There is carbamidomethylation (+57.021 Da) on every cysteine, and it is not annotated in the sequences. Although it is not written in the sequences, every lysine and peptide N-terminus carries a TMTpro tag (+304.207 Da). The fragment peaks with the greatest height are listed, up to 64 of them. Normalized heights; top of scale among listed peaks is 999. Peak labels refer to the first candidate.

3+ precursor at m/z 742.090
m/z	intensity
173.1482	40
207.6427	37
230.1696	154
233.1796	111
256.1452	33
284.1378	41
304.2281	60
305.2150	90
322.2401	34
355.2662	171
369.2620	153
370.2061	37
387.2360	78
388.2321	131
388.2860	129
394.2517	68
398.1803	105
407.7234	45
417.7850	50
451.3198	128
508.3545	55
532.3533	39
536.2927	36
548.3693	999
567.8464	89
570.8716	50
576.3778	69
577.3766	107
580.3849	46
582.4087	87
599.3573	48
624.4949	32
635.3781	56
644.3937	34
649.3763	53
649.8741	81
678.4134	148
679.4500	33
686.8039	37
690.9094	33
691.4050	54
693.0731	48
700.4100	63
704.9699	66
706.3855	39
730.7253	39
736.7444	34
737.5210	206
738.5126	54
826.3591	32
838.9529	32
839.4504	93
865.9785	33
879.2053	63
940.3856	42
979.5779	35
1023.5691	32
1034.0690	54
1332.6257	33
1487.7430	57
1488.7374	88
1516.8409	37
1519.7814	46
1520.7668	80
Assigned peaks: 305.2150 = tag ion, 369.2620 = b1^2, 398.1803 = int(PWN), 417.7850 = b2^2, 451.3198 = y1, 548.3693 = y2, 567.8464 = b4^2, 649.3763 = b5^2, 649.8741 = b5^2 iso1, 690.9094 = b6-H2O^2, 691.4050 = b6-NH3^2, 737.5210 = b1, 838.9529 = b8^2, 1487.7430 = y9, 1488.7374 = y9 iso1
Peptide call: KPWNYTYDPK
Conf.: 0.99
Also possible: -
Modifications: only the fixed ones
Matched intensity: 43%
Backbone bonds with an ion: 6 of 9
Species: Homo sapiens
Neutral mass: 2223.248 Da
Peptide ends: one end was not made by the enzyme

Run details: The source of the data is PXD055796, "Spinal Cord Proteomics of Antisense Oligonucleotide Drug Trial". The sample was obtained from Homo sapiens. Sample conditions: run type: fraction series; material: spinal cord tissue; extract: high-pH reversed-phase peptide fraction; fraction: 28. Digestion protease: trypsin. The spectra come from Orbitrap Astral, and fragmentation was by HCD.